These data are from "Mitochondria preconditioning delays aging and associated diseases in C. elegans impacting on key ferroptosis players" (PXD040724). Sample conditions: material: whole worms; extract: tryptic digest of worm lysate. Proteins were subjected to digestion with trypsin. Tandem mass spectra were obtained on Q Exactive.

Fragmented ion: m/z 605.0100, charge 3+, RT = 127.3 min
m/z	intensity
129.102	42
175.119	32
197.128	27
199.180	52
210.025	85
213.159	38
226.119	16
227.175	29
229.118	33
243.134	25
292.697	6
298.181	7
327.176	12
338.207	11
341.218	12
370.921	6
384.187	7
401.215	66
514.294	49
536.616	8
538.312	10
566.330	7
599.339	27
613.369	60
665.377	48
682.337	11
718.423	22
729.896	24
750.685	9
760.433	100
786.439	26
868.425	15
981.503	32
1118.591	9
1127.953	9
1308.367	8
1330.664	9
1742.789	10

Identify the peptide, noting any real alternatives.
QLLEVLDNKFVIPER
Conf.: near certain, 99%

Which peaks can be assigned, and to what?
ion	m/z
y1+	175.119
int LL-CO	199.180
int VL	213.159
int LL	227.175
int EV	229.118
int LE	243.134
y5-H2O++	298.181
b3-NH3+	338.207
y3-NH3+	384.187
y3+	401.215
y4+	514.294
p-NH3+++	599.339
y5+	613.369
y11++	665.377
y12++	729.896
y6+	760.433
y13++	786.439